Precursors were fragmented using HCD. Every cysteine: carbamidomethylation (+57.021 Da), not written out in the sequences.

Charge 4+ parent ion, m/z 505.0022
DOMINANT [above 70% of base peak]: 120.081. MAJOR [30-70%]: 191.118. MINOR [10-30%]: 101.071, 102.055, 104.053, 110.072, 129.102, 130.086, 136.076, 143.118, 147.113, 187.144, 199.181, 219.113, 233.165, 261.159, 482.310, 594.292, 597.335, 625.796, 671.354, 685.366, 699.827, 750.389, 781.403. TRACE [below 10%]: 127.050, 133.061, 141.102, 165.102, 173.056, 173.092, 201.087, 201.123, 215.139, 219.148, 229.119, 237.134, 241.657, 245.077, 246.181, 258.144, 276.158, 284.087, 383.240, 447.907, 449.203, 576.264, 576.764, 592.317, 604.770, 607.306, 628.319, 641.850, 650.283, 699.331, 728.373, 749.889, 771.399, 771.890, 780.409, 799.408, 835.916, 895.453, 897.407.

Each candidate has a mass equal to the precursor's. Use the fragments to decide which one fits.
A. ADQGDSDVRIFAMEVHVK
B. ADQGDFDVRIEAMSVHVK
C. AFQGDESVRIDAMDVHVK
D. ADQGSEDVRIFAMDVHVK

Option C: AFQGDESVRIDAMDVHVK.

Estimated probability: 99%
Fragment ions:
| m/z | ion |
|---|---|
| 147.11 | y1 |
| 246.18 | y2 |
| 383.24 | y3 |
| 482.31 | y4 |
| 241.66 | y4(2+) |
| 597.34 | y5 |
| 728.37 | y6 |
| 799.41 | y7 |
| 592.32 | y10(2+) |
| 641.85 | y11(2+) |
| 685.37 | y12(2+) |
| 749.89 | y13(2+) |
| 835.92 | y15(2+) |
| 219.11 | b2 |
| 129.10 | y1-H2O |
| 130.09 | y1-NH3 |
| 781.40 | y7-H2O |
| 897.41 | y8-NH3 |
| 191.12 | a2 |
| 173.06 | int. GD |
| 201.12 | int. ID-CO |
| 229.12 | int. ID |
| 237.13 | int. VH |
| 245.08 | int. DE |
| 101.07 | immonium Q |
| 102.06 | immonium E |
| 104.05 | immonium M |
| 110.07 | immonium H |
| 120.08 | immonium F |
| 750.39 | y13(2+) M+1 |